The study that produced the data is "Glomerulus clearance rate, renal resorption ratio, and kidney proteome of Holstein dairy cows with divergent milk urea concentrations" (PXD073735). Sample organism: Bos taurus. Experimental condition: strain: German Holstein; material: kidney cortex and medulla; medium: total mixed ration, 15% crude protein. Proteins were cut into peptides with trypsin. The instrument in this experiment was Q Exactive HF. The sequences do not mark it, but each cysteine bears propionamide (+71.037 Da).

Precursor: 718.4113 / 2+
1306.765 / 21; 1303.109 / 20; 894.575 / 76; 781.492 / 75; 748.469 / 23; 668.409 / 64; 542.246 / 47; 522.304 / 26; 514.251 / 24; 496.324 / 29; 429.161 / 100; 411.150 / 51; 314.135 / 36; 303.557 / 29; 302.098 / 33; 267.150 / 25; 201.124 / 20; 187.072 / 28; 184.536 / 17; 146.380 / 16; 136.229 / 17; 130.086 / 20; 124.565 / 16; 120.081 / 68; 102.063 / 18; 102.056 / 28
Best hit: [+27.9949]-VGEDILITAHVLK
Estimated confidence: 90%
Modified residues: formylation on the N-terminus | Calculated mass: 1434.8082 Da | Precursor mass error: -0.1 ppm | Explained intensity: 66% | Backbone bonds with an ion: 6 of 12 | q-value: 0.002 | Measured neutral mass: 1434.808 Da | Residues the ladder does not order: V1-E3, T8-A9, H10-K13
Fragment matches:
102.056	E immonium
130.086	y1-NH3
187.072	internal GE
302.098	internal GED
314.135	b3
411.150	b4-H2O
429.161	b4
496.324	y4
514.251	a5
542.246	b5
668.409	y6
781.492	y7
894.575	y8